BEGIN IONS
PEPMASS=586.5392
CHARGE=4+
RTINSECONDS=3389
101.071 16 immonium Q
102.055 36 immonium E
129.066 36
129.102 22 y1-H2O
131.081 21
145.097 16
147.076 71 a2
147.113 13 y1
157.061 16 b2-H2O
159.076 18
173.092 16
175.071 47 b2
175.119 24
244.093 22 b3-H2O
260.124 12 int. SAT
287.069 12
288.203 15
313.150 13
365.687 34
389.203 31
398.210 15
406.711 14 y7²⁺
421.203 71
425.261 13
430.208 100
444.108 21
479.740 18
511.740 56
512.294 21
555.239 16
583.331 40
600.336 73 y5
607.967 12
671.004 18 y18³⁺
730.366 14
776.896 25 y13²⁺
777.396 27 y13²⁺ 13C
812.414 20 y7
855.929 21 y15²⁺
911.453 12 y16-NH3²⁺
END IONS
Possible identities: {"SSSATAQGTPEKKEEPDPLQDK": "90%"}
Modified residues: none | Formula: C97H159N27O40 | Error: +1.7 ppm | Intensity explained: 42% | Bond coverage: 7 of 21 | Protein: Protein FAM210A (FAM210A, Q96ND0) | Residues: 97-118

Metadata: Sample organism: Homo sapiens. The sample: strain: primary erythroid progenitor (CFU-E) cells; material: whole cell lysate; clinical group: healthy donor; treatment: unstimulated, growth factor deprived; method: label-free LC-MS/MS, Q Exactive. Fragmentation method: HCD.